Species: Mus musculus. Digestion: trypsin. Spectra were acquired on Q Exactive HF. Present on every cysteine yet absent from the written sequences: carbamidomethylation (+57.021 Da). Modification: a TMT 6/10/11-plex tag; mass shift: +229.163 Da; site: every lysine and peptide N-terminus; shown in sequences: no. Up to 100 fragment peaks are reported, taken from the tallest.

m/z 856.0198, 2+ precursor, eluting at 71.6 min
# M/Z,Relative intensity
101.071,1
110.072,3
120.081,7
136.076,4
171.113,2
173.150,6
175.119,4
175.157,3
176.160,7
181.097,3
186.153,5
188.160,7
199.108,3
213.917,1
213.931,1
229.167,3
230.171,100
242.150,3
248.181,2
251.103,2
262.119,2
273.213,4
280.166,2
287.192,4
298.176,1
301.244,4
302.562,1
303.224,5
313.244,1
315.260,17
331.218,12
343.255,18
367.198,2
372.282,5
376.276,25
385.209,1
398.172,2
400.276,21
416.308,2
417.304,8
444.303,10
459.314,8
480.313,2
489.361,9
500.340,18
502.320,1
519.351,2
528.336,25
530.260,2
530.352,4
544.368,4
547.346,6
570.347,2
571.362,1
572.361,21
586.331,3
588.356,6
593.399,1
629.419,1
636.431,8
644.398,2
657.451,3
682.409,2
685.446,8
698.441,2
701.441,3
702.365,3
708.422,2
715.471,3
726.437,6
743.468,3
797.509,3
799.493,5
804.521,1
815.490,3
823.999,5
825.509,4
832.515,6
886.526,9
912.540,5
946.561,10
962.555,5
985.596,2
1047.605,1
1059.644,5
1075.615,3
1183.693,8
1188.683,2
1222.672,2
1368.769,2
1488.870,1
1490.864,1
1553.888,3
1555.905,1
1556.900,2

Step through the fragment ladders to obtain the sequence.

With m/z 856.0198 and charge 2+, the precursor has a neutral mass of 1710.025 Da.

Here is the y series, read from the C-terminus and starting from water plus a proton (19.018):
y1 376.276: +357.258 = K(+229.16)
y2 489.361: +113.085 = L/I
y3 636.431: +147.070 = F
y4 799.493: +163.062 = Y
y5 886.526: +87.033 = S
y6 985.596: +99.070 = V
y8 1183.693: +198.097 = tentatively P + T, order unknown
y10 1368.769: +185.076 = tentatively A + N, or G + Q, order unknown
Mass difference, last y ion to MH+: 342.26 = L/I with the terminal +229.16

The b-ion series, read from the N-terminus, with a start of 1.007 (one proton):
b1 343.255: +342.248 = L/I with the terminal +229.16
b2 400.276: +57.021 = G
b3 528.336: +128.060 = Q
b5 726.437: +198.101 = tentatively P + T, order unknown
b6 825.509: +99.072 = V
b7 912.540: +87.031 = S
b9 1222.672: +310.132 = tentatively F + Y, order unknown
What remains between the final b ion and the whole peptide (MH+, less water)? 470.35 = tentatively K(+229.16) + L/I, order unknown

Reading, N- to C-terminus: LGQ(198.101 Da)VSYFLK (unresolved stretches are given as masses). L is written for L/I.

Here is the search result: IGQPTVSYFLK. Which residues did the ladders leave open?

The gap of 198.101 is PT, calculated 198.100.
The whole peptide comes to 1710.012 Da, against 1710.025 measured.

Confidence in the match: secure
What each peak is:
- imm(Q), 101.07
- imm(F), 120.08
- imm(Y), 136.08
- cleaved tag, 230.17
- int. PTV-H2O, 280.17
- int. PTV, 298.18
- a1, 315.26
- b1, 343.26
- a2, 372.28
- y1, 376.28
- int. PTVS, 385.21
- int. SYF, 398.17
- b2, 400.28
- y2, 489.36
- a3, 500.34
- b3, 528.34
- y3, 636.43
- a5, 698.44
- b5-H2O, 708.42
- b5, 726.44
- a6, 797.51
- y4, 799.49
- b6, 825.51
- y5, 886.53
- b7, 912.54
- y6, 985.60
- y8, 1183.69
- b9, 1222.67
- y10, 1368.77